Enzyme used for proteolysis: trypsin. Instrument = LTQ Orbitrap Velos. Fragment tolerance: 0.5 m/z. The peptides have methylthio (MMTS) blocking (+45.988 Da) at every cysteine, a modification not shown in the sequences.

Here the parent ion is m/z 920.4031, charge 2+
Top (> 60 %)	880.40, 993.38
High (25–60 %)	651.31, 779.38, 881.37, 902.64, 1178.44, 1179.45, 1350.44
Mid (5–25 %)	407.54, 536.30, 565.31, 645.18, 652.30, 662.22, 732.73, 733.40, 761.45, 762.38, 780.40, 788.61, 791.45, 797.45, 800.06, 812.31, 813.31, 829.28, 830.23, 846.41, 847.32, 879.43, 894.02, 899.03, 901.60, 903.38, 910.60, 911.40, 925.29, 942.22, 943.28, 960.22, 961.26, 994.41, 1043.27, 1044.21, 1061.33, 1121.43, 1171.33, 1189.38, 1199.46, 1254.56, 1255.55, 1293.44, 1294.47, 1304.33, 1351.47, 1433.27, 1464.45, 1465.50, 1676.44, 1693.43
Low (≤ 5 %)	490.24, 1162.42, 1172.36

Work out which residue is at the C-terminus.
K, that is, lysine.

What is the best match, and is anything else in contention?
- MDENGDGQLTQDEFLK | near certain, 99%

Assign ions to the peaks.
490.24 (b4); 536.30 (y4); 645.18 (b6-NH3); 651.31 (y5); 652.30 (y5+i); 662.22 (b6); 732.73 (y13(2+)); 761.45 (y6-H2O); 762.38 (y6-NH3); 779.38 (y6); 780.40 (y6+i); 797.45 (y14(2+)); 829.28 (b8-H2O); 830.23 (b8-NH3); 847.32 (b8); 880.40 (y7); 881.37 (y7+i); 911.40 (precursor-H2O(2+)); 942.22 (b9-H2O); 943.28 (b9-NH3); 960.22 (b9); 961.26 (b9+i); 993.38 (y8); 994.41 (y8+i); 1043.27 (b10-H2O); 1044.21 (b10-NH3); 1061.33 (b10); 1121.43 (y9); 1171.33 (b11-H2O); 1178.44 (y10); 1179.45 (y10+i); 1189.38 (b11); 1293.44 (y11); 1294.47 (y11+i); 1304.33 (b12); 1350.44 (y12); 1351.47 (y12+i); 1433.27 (b13); 1464.45 (y13); 1465.50 (y13+i); 1693.43 (b15)

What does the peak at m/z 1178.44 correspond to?
The annotation at m/z 1178.44 is y10, which stands for the last 10 residues (GQLTQDEFLK), charge 1+.